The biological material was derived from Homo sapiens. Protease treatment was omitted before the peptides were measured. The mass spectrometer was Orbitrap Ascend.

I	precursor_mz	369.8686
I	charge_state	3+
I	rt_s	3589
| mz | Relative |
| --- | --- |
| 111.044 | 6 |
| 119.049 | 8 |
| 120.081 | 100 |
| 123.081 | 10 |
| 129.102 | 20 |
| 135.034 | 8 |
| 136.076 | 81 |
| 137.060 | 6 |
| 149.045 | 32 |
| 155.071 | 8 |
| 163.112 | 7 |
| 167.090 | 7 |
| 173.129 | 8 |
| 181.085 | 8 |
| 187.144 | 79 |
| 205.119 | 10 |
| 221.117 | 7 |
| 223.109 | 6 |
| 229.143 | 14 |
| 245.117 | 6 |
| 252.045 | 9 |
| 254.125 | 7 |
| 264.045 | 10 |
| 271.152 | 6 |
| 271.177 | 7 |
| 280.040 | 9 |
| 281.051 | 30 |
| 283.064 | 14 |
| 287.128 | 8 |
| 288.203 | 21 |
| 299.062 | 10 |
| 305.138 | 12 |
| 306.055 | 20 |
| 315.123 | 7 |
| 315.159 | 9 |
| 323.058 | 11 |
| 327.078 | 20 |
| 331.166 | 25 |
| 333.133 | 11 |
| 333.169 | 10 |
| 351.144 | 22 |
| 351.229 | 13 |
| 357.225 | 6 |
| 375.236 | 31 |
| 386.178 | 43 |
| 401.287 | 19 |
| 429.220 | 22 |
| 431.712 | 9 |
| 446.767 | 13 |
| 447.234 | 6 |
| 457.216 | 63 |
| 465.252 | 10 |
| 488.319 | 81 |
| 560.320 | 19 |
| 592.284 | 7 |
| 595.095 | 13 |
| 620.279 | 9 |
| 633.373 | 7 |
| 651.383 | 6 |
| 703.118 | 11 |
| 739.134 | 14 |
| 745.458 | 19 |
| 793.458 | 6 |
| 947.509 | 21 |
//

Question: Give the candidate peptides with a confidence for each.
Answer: NRDAYSLRI, 99%

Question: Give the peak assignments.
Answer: 288.203: y2 | 401.287: y3 | 488.319: y4 | 651.383: y5 | 271.152: b2 | 386.178: b3 | 457.216: b4 | 620.279: b5 | 271.177: y2-NH3 | 633.373: y5-H2O | 254.125: b2-NH3 | 429.220: a4 | 592.284: a5 | 357.225: internal SLR | 136.076: imm Y

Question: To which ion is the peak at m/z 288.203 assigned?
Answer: You are looking at y2 at m/z 288.203, which corresponds to the last 2 residues (RI), charge 1+.

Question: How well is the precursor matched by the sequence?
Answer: The calculated m/z equals 369.8684; accordingly, the error equals +0.6 ppm.